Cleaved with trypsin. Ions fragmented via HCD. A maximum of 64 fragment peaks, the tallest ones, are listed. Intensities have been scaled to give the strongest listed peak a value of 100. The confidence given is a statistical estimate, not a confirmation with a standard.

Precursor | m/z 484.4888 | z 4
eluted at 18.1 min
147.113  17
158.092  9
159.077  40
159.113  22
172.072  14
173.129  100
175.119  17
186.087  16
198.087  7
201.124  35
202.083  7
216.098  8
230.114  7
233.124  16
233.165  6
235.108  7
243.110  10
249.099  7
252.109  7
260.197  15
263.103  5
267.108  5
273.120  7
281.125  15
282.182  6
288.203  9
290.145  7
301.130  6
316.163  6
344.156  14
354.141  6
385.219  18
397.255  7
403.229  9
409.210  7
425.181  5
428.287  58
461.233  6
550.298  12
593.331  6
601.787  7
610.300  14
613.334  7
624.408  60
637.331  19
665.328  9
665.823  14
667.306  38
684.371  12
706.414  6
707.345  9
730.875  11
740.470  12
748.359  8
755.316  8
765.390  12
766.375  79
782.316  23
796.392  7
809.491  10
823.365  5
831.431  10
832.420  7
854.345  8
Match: TGNAMIQHNHFASEHIK
Estimated probability: 0.99
Molecular formula: C83H127N27O25S
Theoretical neutral mass: 1933.9217 Da
Precursor mass error: +2.3 ppm
Intensity explained: 20%
Bond coverage: 11 of 16
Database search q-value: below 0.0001
Order not fixed by the main ion series: T1-G2, I6-Q7, H8-H10, S13-E14
Assignments:
| m/z | ion |
|---|---|
| 147.113 | y1 |
| 159.077 | b2 |
| 260.197 | y2 |
| 273.120 | b3 |
| 316.163 | a4 |
| 344.156 | b4 |
| 397.255 | y3 |
| 601.787 | y10-NH3(2+) |
| 610.300 | y10(2+) |
| 613.334 | y5 |
| 665.328 | y11-H2O(2+) |
| 665.823 | y11-NH3(2+) |
| 684.371 | y6 |
| 730.875 | y12(2+) |
| 796.392 | y13(2+) |
| 831.431 | y7 |
Further peaks fit a co-eluting peptide: SAGQPVPALK [z=2] - b3 216.098, y4 428.287, y6 624.408, b7 637.331, y8 809.491